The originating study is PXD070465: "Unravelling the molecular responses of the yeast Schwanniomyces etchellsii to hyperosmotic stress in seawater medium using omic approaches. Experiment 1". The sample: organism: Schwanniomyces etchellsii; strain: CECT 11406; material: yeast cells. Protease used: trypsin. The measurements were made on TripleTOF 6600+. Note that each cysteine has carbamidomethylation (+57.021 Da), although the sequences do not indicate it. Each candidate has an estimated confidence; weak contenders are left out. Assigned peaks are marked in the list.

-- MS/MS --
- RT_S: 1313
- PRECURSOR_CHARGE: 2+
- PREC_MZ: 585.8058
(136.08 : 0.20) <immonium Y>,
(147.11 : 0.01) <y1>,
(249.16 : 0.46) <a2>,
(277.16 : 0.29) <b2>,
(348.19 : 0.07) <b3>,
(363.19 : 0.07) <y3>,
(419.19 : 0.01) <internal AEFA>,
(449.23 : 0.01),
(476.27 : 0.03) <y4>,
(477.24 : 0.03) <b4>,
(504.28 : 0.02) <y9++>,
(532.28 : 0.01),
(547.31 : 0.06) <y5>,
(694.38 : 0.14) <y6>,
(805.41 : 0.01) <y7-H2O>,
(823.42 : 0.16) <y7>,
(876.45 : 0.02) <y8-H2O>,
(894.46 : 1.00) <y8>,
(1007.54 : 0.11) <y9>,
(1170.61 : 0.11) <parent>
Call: YLAEFAISEK (confidence 98%)
Mods: none | Calculated monoisotopic mass: 1169.5968 Da | Share of listed intensity explained: 99% | Bond coverage: 8 of 9 | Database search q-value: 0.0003